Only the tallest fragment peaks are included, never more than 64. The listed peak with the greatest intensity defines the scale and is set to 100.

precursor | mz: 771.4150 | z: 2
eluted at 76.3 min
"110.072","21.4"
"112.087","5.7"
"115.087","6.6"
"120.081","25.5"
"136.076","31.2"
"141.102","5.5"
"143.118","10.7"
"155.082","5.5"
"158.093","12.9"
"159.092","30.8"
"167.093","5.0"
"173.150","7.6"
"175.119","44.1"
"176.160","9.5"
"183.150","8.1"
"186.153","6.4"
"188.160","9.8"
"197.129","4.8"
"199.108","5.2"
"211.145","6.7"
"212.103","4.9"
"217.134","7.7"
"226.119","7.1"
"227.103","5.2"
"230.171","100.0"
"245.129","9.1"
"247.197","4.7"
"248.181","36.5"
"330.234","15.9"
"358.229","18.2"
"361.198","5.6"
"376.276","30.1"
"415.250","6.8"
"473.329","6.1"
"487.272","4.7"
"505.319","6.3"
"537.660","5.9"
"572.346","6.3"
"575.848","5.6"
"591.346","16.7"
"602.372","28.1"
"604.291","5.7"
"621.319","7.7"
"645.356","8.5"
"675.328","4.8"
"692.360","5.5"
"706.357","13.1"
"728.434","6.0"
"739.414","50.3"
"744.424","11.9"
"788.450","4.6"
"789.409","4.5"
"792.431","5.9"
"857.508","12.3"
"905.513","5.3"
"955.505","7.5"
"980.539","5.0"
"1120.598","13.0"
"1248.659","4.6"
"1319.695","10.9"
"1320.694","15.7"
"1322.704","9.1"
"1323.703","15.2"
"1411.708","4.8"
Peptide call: [+229.1629]-QGM[+15.9949]FVLPFMAR
Confidence: high, 95%
Next best: none
Calculated mass: 1540.8097 Da
Mass error: +3.7 ppm
Intensity explained: 42%
Bond coverage: 5 of 10
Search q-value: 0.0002
Protein match: Photosystem II CP47 reaction center protein (psbB, P31094)
Location: 58-68
Taxon: Synechococcus elongatus
Observed mass: 1540.815 Da
Assigned peaks:
175.119 y1 +R
621.319 y5
980.539 y8 +FVL
358.229 b1 +[+229.1629]-Q
415.250 b2 +G
158.093 y1-NH3
604.291 y5-NH3
1120.598 y10-CH4SO
645.356 b4-CH4SO
744.424 b5-CH4SO
857.508 b6-CH4SO
330.234 a1
739.414 precursor-CH4SO(2+)
112.087 imm. R-NH3
120.081 imm. F
230.171 intact tag

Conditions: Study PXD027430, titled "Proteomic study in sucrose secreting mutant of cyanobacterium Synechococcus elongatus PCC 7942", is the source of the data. The material is from Synechococcus elongatus PCC 7942 = FACHB-805. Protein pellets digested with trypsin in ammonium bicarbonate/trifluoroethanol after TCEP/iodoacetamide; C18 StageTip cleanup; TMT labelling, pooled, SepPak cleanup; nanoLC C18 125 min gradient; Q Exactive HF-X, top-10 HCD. Experimental condition: strain: PCC 7942. Proteolysis was carried out with trypsin.